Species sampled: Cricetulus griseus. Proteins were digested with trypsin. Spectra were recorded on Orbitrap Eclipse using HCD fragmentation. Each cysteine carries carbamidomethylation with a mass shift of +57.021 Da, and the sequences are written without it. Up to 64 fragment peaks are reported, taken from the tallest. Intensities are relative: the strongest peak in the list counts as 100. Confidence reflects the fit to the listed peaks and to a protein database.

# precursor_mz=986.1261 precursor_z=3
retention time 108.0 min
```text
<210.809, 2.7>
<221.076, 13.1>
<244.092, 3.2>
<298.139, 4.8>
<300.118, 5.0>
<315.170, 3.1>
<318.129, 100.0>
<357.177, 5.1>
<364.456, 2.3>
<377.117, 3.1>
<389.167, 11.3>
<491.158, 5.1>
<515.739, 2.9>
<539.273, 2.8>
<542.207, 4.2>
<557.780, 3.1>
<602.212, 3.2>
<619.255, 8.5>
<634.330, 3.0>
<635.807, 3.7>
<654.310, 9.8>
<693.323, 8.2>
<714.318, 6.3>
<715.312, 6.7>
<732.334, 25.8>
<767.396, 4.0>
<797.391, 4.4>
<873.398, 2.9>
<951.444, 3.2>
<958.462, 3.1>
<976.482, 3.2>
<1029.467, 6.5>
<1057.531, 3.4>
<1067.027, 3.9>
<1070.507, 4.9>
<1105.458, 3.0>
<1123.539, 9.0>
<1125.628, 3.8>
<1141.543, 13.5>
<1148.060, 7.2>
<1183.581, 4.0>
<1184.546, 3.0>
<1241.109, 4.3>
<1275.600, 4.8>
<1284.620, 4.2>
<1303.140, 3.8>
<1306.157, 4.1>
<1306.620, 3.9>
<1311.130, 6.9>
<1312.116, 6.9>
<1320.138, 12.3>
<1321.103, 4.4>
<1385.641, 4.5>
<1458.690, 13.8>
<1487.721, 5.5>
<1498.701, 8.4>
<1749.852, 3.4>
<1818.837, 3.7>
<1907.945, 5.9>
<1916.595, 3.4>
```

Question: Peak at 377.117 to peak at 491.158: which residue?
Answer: The separation is 114.041, consistent with asparagine (N) at residue mass 114.043.

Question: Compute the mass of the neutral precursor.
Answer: That works out to 2955.356 Da: (m/z − 1.00728) × 3.

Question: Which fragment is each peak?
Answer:
* 221.08 = y2 +SD
* 318.13 = y3 +P
* 389.17 = y4 +A
* 1458.69 = y13
* 377.12 = b3 +CSE
* 491.16 = b4 +N
* 619.26 = b5 +K
* 732.33 = b6 +L
* 1029.47 = b9 +PAE
* 635.81 = b11^2 +LQ
* 1385.64 = b12 +D
* 693.32 = b12^2
* 1498.70 = b13 +L
* 1148.06 = b20^2
* 1241.11 = b21^2 +W
* 1284.62 = b22^2 +S
* 1320.14 = b23^2 +A
* 300.12 = y3-18
* 714.32 = b6-18
* 715.31 = b6-17
* 1057.53 = b19-18^2
* 1275.60 = b22-18^2
* 1311.13 = b23-18^2
* 244.09 = internal-EN
* 298.14 = internal-PAE
* 357.18 = internal-LQD
* 634.33 = internal-PGLTHQ
* 654.31 = internal-PAELQD

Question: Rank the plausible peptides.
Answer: CSENKLPAELQDLPGLTHQYWSAPSD
Reliability: firm
Other possibilities: nothing close

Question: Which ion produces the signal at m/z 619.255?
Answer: At m/z 619.255: b5, corresponding to the first 5 residues (CSENK), charge 1+.